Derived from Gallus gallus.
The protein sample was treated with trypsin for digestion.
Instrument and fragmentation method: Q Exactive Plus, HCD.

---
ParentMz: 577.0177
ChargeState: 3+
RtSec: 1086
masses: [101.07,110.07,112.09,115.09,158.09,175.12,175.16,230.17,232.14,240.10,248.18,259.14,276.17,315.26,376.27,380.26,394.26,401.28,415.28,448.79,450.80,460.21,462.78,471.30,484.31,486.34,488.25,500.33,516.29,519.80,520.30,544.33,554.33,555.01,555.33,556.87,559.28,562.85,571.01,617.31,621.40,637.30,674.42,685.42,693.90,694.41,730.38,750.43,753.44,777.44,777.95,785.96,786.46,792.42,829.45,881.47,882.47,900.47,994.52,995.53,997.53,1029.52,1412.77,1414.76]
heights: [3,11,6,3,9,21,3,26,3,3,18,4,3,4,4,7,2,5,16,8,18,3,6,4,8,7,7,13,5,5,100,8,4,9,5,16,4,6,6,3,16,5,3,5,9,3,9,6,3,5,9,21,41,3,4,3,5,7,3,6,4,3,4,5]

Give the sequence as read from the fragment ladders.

A neutral mass of 1728.031 Da follows from the precursor at m/z 577.0177 with charge 3+.

With water plus a proton (19.018) as the starting point, the y ladder from the C-terminus reads:
y1 175.12: +156.10 = R
y2 232.14: +57.02 = G
y4 488.25: +256.11 = a mass that would fit Q + Q
y5 617.31: +129.06 = E
y6 730.38: +113.07 = L/I
y7 829.45: +99.07 = V
y9 1029.52: +200.07 = a gap that could be A + E
Last y ion to MH+: 699.52 = a gap that could be K(+229.16) + L/I, after taking off the terminal +229.16

From these steps alone: [699.52][200.07]VLE[256.11]GR. I and L are not distinguished.

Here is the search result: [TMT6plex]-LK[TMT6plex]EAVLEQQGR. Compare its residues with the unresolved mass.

The gap of 699.52 is [TMT6plex]-LK[TMT6plex], calculated 699.505.
The gap of 200.07 is EA, calculated 200.080.
The gap of 256.11 is QQ, calculated 256.117.
The whole peptide comes to 1728.030 Da, against 1728.031 measured.

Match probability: 0.99
Annotated peaks: [(101.07, "imm(Q)"), (112.09, "imm(R-NH3)"), (158.09, "y1-NH3"), (175.12, "y1"), (230.17, "intact tag"), (232.14, "y2"), (315.26, "a1"), (415.28, "b3++"), (450.80, "b4++"), (488.25, "y4"), (500.33, "b5++"), (556.87, "b6++"), (571.01, "precursor-H2O+++"), (617.31, "y5"), (621.40, "b7++"), (685.42, "b8++"), (693.90, "y10++"), (730.38, "y6"), (829.45, "y7"), (1029.52, "y9")]